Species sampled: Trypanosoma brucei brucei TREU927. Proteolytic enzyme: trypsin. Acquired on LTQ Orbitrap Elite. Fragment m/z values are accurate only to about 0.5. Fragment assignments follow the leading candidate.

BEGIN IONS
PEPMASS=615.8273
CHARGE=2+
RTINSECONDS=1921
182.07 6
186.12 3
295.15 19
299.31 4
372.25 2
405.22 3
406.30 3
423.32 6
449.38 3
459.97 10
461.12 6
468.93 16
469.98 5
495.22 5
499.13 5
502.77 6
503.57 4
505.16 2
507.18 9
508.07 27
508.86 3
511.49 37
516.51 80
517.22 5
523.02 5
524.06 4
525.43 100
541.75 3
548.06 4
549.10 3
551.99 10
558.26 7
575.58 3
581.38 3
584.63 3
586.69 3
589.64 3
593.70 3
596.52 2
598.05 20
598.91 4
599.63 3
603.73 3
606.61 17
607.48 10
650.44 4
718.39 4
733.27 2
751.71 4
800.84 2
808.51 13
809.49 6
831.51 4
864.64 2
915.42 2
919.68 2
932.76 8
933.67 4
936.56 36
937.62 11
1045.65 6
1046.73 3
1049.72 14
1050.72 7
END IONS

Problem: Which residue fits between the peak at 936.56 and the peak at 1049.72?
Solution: Observed difference: 113.16. Matching residue: leucine or isoleucine (L/I). Residue mass: 113.08.

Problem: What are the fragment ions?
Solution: y1 = 182.07, y2 = 295.15, y3 = 423.32, y5 = 581.38, y6 = 718.39, y7 = 831.51, y9 = 1045.65, b2 = 186.12, b3 = 299.31, b6 = 650.44, b8 = 808.51, b9 = 936.56, b9^2 = 468.93, b10 = 1049.72, b10^2 = 525.43, y3-NH3 = 406.30, y4-NH3 = 507.18, b9-NH3 = 919.68, b9-H2O^2 = 459.97, b10-H2O^2 = 516.51, a4 = 372.25, p-H2O^2 = 606.61, b8 iso1 = 809.49, b9 iso1 = 937.62, y9 iso1 = 1046.73, b10 iso1 = 1050.72

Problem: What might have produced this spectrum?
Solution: GQLTLHGTQLY (0.99)

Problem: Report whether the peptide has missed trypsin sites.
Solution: Zero missed sites.

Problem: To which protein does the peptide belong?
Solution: AMP-dependent synthetase/ligase domain-containing protein (Tb06.4M18.120, Q584V5), residues 513 to 523.

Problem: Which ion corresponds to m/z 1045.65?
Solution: It is y9 at m/z 1045.65: the last 9 residues (LTLHGTQLY), charge 1+.